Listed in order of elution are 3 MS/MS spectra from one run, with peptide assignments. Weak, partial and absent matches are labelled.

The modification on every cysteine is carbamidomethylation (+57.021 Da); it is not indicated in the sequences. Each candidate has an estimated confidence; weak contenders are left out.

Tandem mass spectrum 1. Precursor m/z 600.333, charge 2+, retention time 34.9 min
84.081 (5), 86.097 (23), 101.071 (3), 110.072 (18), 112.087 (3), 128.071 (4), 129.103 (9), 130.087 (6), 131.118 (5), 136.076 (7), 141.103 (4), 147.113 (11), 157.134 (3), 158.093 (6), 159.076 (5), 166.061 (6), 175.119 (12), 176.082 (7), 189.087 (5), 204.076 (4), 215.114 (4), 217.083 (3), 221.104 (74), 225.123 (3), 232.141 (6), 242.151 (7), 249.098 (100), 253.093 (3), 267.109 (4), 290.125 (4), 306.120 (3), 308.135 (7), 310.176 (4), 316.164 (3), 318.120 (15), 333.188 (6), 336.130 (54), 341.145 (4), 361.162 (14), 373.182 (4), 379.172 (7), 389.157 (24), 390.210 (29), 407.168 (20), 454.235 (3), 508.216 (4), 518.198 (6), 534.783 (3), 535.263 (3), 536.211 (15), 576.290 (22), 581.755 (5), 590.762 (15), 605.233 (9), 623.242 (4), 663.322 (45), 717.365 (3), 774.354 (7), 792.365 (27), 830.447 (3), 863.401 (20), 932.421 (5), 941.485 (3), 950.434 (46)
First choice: IQQLGHNVYK [possible]
Marked peaks:
84.08	immonium K-NH3
86.10	immonium L/I
101.07	immonium Q
110.07	immonium H
129.10	y1-H2O
130.09	y1-NH3
136.08	immonium Y
147.11	y1
225.12	b2-NH3
242.15	b2
310.18	y2
717.37	y6
830.45	y7
941.49	y8-NH3

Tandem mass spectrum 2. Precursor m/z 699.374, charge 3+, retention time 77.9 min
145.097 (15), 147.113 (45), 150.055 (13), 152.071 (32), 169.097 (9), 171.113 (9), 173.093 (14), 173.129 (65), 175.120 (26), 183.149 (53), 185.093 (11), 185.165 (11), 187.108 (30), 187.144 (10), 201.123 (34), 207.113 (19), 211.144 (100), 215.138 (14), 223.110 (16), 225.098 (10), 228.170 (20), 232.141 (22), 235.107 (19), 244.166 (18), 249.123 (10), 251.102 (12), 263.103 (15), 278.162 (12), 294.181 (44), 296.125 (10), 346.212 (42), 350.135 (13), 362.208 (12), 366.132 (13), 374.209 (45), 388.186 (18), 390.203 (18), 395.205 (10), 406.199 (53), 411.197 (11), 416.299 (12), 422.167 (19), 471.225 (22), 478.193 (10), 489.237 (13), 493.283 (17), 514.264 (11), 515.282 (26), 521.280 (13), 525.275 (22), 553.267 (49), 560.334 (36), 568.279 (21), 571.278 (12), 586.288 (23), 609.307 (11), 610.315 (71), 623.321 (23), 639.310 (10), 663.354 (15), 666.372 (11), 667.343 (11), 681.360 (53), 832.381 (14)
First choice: none found

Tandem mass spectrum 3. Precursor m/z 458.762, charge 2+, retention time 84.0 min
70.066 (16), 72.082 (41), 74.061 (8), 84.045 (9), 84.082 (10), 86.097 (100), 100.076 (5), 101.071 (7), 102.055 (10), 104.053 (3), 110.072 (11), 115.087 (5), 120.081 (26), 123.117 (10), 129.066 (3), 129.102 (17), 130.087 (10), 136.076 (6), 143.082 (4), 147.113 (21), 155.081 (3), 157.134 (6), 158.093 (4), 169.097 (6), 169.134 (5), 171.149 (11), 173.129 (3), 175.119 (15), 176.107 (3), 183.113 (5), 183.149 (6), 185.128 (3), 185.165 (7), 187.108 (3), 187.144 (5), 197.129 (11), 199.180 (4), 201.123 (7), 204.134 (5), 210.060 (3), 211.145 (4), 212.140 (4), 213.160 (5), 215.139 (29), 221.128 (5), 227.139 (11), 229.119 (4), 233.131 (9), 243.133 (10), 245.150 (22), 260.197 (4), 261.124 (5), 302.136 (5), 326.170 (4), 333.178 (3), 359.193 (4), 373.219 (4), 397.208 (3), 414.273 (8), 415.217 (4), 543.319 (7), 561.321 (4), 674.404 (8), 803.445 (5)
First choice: LM(+15.99)IDPALK [possible] / ELPYPIGK [unlikely]
More than one peptide fits the precursor and some of the fragments.
Marked peaks, assuming the first:
70.07	immonium P
84.08	immonium K-NH3
86.10	immonium L/I
104.05	immonium M
129.10	y1-H2O
130.09	y1-NH3
147.11	y1
197.13	b2-CH4SO
233.13	a2
260.20	y2
261.12	b2
326.17	internal IDP
397.21	internal IDPA
543.32	y5
803.45	y7

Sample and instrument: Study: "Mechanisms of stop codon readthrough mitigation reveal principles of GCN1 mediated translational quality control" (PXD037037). Organisms in this study: Caenorhabditis elegans and Homo sapiens. The sample was digested using trypsin. Measured on Q Exactive HF (HCD).